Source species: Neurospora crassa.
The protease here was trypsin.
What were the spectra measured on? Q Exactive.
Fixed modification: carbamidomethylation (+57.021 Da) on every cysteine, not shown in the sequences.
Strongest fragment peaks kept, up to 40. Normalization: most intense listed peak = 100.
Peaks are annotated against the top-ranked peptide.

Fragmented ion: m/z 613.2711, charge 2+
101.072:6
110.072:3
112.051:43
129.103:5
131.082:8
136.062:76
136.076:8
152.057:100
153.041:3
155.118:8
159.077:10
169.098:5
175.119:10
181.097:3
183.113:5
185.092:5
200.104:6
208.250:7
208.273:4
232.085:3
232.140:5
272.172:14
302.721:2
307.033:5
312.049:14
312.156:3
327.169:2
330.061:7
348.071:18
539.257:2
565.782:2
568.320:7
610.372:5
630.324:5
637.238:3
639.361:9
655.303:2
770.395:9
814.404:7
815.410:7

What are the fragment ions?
[(101.072, "Imm-Q"), (131.082, "a2"), (159.077, "b2"), (175.119, "y1"), (272.172, "y2"), (568.320, "y5-H3PO4"), (639.361, "y6-H3PO4"), (770.395, "y7-H3PO4")]

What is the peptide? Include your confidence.
SAAQMAVQS(ph)PR, almost certain, 99%

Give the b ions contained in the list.
b2.